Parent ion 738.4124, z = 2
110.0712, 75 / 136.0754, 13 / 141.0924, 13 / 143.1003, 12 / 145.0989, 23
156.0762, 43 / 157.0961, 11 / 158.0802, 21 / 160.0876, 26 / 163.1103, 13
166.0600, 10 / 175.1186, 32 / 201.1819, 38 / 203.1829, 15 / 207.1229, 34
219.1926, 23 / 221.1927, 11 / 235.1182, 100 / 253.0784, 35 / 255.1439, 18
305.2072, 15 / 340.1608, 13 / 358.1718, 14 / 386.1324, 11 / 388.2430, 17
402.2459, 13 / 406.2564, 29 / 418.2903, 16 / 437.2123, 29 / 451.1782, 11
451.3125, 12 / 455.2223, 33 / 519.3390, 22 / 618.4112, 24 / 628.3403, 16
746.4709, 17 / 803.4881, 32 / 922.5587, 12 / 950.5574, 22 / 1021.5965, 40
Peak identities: y3 +HTT 358.1718; y4 +P 455.2223; b1 +(itraq8)-T 406.2564; b2 +I 519.3390; b3 +V 618.4112; b4 +Q 746.4709; b5 +G 803.4881; b6 +F 950.5574; b7 +A 1021.5965; y3-H2O 340.1608; y4-H2O 437.2123; a6 922.5587; imm. H 110.0712
Candidates:
- (itraq8)-TIVQGFAPHTT, probability 99%
Mods: an iTRAQ 8-plex tag on the N-terminus
Formula: C60[13C]7H106N17[15N]O19
Calculated mass: 1474.8087 Da
Mass error: +1.1 ppm
Intensity explained: 38%
Observed mass: 1474.810 Da
Order taken from the database: H9-T11

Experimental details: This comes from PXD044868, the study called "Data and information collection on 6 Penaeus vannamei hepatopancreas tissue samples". The sample was prepared from Penaeus vannamei. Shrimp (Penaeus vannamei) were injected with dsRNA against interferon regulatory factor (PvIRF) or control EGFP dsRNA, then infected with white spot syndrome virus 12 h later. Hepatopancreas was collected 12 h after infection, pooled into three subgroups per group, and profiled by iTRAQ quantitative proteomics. Conditions of this sample: material: hepatopancreas; treatment: white spot syndrome virus infection; time: 12 h post infection. Digestion of the proteins employed trypsin. The data come from Q Exactive HF.